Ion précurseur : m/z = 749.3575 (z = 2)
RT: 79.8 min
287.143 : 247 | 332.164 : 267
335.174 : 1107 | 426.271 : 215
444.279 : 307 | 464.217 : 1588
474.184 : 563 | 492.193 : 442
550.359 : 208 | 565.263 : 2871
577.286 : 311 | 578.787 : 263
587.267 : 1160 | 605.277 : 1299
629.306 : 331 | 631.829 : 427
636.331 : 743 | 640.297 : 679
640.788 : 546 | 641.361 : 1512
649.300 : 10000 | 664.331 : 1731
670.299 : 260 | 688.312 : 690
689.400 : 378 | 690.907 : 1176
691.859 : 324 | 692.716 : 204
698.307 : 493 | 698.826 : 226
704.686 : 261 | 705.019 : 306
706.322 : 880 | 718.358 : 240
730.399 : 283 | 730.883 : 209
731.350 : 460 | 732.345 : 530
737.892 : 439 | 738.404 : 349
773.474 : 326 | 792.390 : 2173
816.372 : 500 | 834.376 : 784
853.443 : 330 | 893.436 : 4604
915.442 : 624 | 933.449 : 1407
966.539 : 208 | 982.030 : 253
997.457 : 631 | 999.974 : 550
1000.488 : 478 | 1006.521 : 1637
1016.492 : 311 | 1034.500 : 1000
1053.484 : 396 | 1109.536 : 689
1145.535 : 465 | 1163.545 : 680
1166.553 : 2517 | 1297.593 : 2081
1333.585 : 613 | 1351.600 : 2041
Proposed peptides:
  TVMGCITQVTEGMK | near certain
PTMs: none
Calculated monoisotopic mass: 1496.7037 Da
Precursor error: -2.2 ppm
Explained intensity: 77%
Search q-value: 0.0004
Measured neutral mass: 1496.700 Da
Stretches of unproven order: T1-V2, G12-M13
Assignments:
- b3, 332.16
- y3, 335.17
- y4, 464.22
- b5-18, 474.18
- b5, 492.19
- y5, 565.26
- a6, 577.29
- b6-18, 587.27
- b6, 605.28
- y12-18(2+), 640.30
- y12-17(2+), 640.79
- y12(2+), 649.30
- y6, 664.33
- b7-18, 688.31
- b7, 706.32
- y7, 792.39
- b8-18, 816.37
- b8, 834.38
- y8, 893.44
- b9-18, 915.44
- b9, 933.45
- y9, 1006.52
- b10-18, 1016.49
- b10, 1034.50
- y10, 1109.54
- b11-18, 1145.54
- b11, 1163.55
- y11, 1166.55
- y12, 1297.59
- b13-18, 1333.59
- b13, 1351.60

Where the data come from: Proteins were proteolysed with trypsin. Instrument = LTQ Orbitrap Velos; fragmentation = CID.